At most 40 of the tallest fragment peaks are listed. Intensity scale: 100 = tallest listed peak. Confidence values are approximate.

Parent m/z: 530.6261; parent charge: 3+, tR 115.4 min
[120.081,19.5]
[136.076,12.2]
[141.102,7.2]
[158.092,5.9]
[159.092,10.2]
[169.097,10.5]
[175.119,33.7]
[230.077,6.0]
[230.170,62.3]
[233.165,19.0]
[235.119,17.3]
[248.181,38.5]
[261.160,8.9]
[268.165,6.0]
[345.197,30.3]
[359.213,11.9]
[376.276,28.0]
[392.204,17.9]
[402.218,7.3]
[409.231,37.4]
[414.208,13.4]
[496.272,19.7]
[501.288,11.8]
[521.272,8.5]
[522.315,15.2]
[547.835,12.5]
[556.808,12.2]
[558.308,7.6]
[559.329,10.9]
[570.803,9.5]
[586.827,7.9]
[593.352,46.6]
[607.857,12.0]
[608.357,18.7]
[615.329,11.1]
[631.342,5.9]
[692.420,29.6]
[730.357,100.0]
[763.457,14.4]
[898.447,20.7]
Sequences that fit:
* (tmt)-DGVGGDPAVALPHR - 99%
Error: +2.5 ppm
Matched intensity: 64%
Bond coverage: 12 of 13
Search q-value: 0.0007
Protein: Protein ERGIC-53 (LMAN1, P49257)
Protein positions: 31-44
Species: Homo sapiens
Stretches of unproven order: P12-H13
Assignments:
175.12,y1
409.23,y3
522.32,y4
593.35,y5
692.42,y6
763.46,y7
345.20,b1
402.22,b2
501.29,b3
558.31,b4
615.33,b5
730.36,b6
898.45,b8
158.09,y1-NH3
392.20,y3-NH3
141.10,int PA-CO
169.10,int PA
230.08,int GGD
235.12,int PH
268.17,int PAV
230.17,intact tag

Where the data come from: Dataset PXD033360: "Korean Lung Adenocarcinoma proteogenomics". The sample under study is from Homo sapiens. Sample details: material: lung tissue; clinical group: never-smoker lung adenocarcinoma without EGFR or ALK alteration; extract: tryptic peptides, high-pH reversed-phase fraction, global proteome; fraction: 18. The enzyme used for digestion was trypsin. How were the spectra acquired? On Q Exactive, using HCD.